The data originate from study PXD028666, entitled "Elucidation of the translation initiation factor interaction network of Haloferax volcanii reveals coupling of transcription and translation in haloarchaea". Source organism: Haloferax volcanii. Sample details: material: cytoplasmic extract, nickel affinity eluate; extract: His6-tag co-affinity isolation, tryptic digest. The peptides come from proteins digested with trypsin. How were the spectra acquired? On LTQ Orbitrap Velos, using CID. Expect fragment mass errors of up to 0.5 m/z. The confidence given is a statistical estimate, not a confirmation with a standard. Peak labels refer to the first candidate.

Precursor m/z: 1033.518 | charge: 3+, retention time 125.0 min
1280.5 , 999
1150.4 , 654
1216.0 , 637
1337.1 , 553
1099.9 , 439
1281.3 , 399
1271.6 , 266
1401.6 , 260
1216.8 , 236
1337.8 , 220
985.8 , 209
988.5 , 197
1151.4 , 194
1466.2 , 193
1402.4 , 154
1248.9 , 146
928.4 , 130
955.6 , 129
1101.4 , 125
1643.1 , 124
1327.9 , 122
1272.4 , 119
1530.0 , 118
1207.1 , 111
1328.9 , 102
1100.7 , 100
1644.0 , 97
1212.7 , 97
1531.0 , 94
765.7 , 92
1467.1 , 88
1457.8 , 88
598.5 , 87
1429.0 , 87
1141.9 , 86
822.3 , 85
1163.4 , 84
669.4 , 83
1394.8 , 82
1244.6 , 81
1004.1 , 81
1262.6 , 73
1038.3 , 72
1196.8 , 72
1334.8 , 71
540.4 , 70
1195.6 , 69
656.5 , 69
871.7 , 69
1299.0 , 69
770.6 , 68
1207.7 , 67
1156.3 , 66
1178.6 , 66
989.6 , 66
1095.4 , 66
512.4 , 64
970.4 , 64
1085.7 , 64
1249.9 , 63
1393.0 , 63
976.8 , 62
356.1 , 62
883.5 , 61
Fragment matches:
| m/z | ion |
|---|---|
| 1280.5 | y(22)(2+) |
| 1150.4 | y(20)(2+) |
| 1216.0 | y(21)(2+) |
| 1337.1 | y(23)(2+) |
| 1099.9 | y(19)(2+) |
| 1401.6 | y(24)(2+) |
| 985.8 | y(17)(2+) |
| 1466.2 | y(25)(2+) |
| 1402.4 | b(25)-18(2+) |
| 928.4 | y(16)(2+) |
| 955.6 | y(8) |
| 1101.4 | b(20)(2+) |
| 1643.1 | y(14) |
| 1327.9 | y(11) |
| 1530.0 | y(13) |
| 1328.9 | y(11)+i |
| 1644.0 | y(14)+i |
| 1212.7 | y(10) |
| 1531.0 | y(13)+i |
| 765.7 | y(13)(2+) |
| 1429.0 | y(12) |
| 822.3 | y(14)(2+) |
| 669.4 | b(6) |
| 1244.6 | b(11) |
| 540.4 | b(5) |
| 656.5 | y(5) |
| 871.7 | y(15)(2+) |
| 512.4 | a(5) |
| 976.8 | y(17)-18(2+) |
| 883.5 | b(8)-18 |
Peptide matches:
#1 APEEIEMTLDDLVLTTDQEGEIHKLMK, confident
PTMs: none | Share of listed intensity explained: 62% | Bond coverage: 18 of 26 | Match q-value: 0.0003